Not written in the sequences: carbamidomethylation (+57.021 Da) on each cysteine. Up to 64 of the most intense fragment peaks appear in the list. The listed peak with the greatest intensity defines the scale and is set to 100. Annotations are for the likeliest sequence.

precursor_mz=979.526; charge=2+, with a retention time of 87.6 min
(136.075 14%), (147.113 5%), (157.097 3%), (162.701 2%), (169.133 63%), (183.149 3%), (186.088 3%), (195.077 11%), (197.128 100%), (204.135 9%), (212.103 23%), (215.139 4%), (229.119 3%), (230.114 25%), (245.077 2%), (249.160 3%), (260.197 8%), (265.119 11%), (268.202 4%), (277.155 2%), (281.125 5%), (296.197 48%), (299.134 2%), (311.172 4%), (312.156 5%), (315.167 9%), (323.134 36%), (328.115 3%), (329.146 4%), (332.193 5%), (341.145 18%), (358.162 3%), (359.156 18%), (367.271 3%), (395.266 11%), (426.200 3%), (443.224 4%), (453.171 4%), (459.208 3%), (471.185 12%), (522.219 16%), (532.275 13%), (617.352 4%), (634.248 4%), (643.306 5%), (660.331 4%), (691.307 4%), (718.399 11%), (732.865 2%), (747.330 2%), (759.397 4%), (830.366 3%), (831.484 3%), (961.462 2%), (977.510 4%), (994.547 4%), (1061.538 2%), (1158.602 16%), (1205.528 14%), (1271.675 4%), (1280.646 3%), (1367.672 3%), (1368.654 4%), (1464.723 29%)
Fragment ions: Imm-Y 136.08, y1 147.11, y2 260.20, a3 268.20, internal PSN-H2O 281.13, b3 296.20, internal PSN 299.13, internal LED 358.16, a4 367.27, b4 395.27, internal TLED 459.21, internal PSNGD 471.19, y5 617.35, internal PSNGDY 634.25, y6 718.40, y13++ 732.87, y7 831.48, y8 994.55, y11 1280.65, y12 1367.67, y13 1464.72
Putative IDs:
#1 VVPVVPSNGDYLTLEDIK, fairly high
#2 VPVVVPSNGDYLTLEDIK, very low
The order of two neighbouring residues is in doubt.
Modifications: none; Formula: C89H144N20O29; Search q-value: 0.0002; Protein match: Low specificity L-threonine aldolase (GLY1, P37303); Position in protein: 114-131; Taxon: Saccharomyces cerevisiae; Neutral mass: 1957.037 Da

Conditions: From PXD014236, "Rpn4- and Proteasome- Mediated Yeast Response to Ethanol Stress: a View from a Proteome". The material is from Saccharomyces cerevisiae. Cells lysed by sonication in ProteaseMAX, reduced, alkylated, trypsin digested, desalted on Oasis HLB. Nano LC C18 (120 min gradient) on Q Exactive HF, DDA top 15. The sample: medium: YPD. The enzyme used for digestion was trypsin. Instrument for these spectra: Q Exactive HF.